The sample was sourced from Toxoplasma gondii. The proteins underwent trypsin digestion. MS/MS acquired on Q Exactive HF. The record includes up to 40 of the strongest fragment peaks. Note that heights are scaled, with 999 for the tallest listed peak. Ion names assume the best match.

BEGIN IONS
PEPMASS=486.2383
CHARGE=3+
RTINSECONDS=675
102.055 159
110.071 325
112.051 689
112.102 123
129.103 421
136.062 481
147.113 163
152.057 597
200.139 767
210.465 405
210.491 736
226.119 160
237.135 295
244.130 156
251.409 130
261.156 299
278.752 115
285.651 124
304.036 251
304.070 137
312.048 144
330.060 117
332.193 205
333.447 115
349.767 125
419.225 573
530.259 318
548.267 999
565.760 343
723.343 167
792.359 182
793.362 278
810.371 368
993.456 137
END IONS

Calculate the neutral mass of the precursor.
1455.693 Da [(m/z − 1.00728) × 3].

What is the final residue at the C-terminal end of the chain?
Lysine (K)

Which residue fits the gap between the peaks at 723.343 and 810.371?
The gap amounts to 87.028; the matching residue is serine (S) at residue mass 87.032.

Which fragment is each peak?
147.113 -> y1, 261.156 -> y2, 332.193 -> y3, 419.225 -> y4, 548.267 -> y5, 993.456 -> y10, 565.760 -> y11 2+, 723.343 -> b7, 810.371 -> b8, 129.103 -> y1-H2O, 244.130 -> y2-NH3, 530.259 -> y5-H2O, 792.359 -> b8-H2O, 200.139 -> a2, 237.135 -> internal VH, 102.055 -> imm. E, 110.071 -> imm. H

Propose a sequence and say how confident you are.
NIVHGSDSVESANK
Estimated probability: 99%

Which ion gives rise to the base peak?
m/z 548.267 is identified as y5, representing the last 5 residues (ESANK), charge 1+.

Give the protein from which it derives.
Nucleoside diphosphate kinase (TGME49_295350, A0A125YXT9), residues 117 to 130.

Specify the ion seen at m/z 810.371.
Assignment for m/z 810.371: b8, i.e. the first 8 residues (NIVHGSDS), charge 1+.

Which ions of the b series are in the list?
b7 and b8.